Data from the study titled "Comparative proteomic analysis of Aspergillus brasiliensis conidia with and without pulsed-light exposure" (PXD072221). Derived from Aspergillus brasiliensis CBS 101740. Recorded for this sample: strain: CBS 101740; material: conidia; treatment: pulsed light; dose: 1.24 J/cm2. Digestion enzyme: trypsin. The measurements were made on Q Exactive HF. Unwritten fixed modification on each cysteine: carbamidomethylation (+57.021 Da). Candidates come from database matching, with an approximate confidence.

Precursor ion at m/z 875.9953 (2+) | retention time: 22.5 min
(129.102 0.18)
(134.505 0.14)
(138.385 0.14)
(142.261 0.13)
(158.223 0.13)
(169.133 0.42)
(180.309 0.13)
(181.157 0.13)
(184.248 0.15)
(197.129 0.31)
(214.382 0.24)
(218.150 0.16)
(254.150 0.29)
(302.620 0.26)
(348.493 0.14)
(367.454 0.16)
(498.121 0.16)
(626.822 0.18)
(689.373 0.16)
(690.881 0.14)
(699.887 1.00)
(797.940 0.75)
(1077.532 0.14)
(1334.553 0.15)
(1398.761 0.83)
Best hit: GVPVPQSNKRDELLAK (very likely, 90%)
Precursor mass error: +1.3 ppm
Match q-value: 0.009
Source protein: Stress response protein ish1 (ASPBRDRAFT_125142, A0A1L9UJN0)
Interpreted peaks: a2+ at 129.102; int(VP-CO) at 169.133; int(VP) at 197.129; y2+ at 218.150; b3+ at 254.150; y12-H2O++ at 690.881; y12++ at 699.887; y14++ at 797.940; y12+ at 1398.761